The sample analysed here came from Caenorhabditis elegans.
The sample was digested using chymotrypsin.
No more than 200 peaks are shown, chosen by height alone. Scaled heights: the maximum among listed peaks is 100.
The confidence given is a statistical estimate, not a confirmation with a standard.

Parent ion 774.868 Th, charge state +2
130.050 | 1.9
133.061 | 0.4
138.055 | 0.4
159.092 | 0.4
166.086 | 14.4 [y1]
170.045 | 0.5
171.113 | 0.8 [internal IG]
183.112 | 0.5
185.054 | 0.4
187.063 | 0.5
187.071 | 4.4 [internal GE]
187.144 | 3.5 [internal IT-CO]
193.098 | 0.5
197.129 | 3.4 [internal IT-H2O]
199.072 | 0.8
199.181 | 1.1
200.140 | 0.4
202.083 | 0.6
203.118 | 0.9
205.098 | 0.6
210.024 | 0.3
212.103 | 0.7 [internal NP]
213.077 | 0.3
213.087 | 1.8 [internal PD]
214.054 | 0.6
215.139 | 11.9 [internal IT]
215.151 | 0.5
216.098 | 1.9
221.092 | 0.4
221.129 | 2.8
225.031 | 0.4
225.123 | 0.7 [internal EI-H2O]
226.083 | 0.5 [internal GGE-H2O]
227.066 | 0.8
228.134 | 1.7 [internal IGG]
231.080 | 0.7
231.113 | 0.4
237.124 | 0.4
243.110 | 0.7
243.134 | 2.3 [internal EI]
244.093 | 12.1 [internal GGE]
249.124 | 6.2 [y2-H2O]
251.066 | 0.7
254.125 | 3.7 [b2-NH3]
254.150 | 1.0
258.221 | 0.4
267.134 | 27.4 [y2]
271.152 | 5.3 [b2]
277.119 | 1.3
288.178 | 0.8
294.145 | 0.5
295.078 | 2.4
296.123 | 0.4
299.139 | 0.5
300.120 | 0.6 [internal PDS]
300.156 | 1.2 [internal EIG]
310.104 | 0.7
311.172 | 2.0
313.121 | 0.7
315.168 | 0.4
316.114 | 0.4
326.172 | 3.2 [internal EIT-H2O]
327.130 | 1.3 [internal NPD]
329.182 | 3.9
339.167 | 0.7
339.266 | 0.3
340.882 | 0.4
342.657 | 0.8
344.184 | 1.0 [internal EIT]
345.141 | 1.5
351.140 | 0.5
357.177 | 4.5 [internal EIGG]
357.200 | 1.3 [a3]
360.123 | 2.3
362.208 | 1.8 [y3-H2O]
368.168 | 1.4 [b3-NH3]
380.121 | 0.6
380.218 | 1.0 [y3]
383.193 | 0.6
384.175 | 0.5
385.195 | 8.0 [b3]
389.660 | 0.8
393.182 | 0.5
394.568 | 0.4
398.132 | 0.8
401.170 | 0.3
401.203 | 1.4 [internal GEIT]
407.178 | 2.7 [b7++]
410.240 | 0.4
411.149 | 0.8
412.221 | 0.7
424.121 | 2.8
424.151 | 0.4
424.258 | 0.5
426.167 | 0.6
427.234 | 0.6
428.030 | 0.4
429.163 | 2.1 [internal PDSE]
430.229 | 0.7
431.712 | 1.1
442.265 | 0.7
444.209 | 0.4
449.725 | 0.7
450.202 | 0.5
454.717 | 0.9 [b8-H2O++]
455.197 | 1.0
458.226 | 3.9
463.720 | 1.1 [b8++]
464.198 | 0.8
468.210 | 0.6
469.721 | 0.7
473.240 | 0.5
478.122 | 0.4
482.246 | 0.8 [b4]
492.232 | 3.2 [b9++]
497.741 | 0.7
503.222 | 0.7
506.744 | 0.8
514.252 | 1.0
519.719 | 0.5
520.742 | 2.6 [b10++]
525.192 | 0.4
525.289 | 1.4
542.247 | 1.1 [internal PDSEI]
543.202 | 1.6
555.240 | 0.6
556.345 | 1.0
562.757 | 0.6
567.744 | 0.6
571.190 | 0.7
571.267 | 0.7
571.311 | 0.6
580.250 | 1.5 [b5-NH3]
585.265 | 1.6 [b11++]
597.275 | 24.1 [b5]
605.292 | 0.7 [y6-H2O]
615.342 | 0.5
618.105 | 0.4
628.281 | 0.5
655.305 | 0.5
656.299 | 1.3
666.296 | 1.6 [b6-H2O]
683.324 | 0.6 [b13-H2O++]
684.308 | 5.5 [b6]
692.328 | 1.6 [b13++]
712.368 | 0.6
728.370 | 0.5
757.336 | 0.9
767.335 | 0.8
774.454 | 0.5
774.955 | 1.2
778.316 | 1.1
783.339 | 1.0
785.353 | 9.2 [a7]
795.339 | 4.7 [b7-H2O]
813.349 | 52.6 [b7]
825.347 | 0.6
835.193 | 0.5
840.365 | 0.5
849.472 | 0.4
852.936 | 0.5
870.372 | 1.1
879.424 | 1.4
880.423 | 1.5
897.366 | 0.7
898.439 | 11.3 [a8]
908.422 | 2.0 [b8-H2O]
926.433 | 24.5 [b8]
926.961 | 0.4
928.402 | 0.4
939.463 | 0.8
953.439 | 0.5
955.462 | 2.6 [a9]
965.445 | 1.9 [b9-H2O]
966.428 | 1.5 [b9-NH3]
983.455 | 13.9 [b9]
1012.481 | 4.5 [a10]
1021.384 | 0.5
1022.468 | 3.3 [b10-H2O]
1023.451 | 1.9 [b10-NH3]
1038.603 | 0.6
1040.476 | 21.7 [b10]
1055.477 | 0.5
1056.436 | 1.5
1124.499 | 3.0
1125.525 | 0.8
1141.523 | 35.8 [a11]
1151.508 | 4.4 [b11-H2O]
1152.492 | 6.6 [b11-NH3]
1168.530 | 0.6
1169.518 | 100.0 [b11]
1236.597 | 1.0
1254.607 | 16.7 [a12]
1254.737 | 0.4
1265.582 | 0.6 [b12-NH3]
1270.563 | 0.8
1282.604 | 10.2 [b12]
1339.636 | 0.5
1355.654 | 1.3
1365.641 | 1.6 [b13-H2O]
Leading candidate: NRNPDSEIGGEITF
P(correct): 0.99
Modifications: none
Calculated monoisotopic mass: 1547.7216 Da
Bonds covered: 12 of 13
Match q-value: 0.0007
Protein match: Aspartic protease 4 (asp-4, Q21966)
Species: Caenorhabditis elegans
Precursor neutral mass: 1547.721 Da
Order taken from the database: N1-R2